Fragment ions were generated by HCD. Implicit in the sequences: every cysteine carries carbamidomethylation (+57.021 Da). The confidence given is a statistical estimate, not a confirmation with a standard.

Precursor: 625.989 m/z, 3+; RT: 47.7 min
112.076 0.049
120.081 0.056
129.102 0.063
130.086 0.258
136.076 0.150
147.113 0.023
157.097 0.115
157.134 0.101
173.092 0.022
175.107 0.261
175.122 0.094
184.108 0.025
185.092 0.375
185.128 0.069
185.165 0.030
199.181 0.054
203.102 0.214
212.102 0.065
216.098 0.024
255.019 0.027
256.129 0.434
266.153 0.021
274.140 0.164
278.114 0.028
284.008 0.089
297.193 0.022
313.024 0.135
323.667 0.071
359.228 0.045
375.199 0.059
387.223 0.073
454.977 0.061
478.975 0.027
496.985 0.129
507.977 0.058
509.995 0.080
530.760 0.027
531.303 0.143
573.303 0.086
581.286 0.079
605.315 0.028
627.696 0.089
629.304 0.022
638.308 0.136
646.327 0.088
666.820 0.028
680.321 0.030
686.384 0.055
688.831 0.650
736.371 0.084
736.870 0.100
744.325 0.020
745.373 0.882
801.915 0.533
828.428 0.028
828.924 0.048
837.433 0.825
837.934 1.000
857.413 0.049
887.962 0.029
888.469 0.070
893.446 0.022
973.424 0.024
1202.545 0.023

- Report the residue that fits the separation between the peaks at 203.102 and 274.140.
  The peaks are 71.038 apart, matching alanine (A) with residue mass 71.037.

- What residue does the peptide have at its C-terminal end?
  Arginine (R)

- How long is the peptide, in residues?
  16 residues long.

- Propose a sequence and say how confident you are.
  TTAILTNTWLDDRAER (prob. 99%)

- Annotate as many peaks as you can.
  157.134 internal AI-CO
173.092 internal TA
175.107 a2
185.092 b2-H2O
185.128 internal AI
203.102 b2
216.098 internal TN
256.129 b3-H2O
266.153 y4++
274.140 b3
323.667 y5++
359.228 a4
375.199 y3
387.223 b4
530.760 y8++
531.303 y4
581.286 y9++
629.304 y5-NH3
638.308 y10++
646.327 y5
680.321 y11-NH3++
688.831 y11++
736.371 y12-H2O++
736.870 y12-H2O++ M+1
744.325 y6-NH3
745.373 y12++
801.915 y13++
828.428 y14-H2O++
828.924 y14-NH3++
837.433 y14++
837.934 y14++ M+1
857.413 y7-NH3
887.962 y15++

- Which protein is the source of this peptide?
  Bifunctional epoxide hydrolase 2 (EPHX2, P34913), residues 118 to 133.

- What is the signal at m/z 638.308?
  What appears at m/z 638.308 is y10++, namely the last 10 residues (NTWLDDRAER), charge 2+.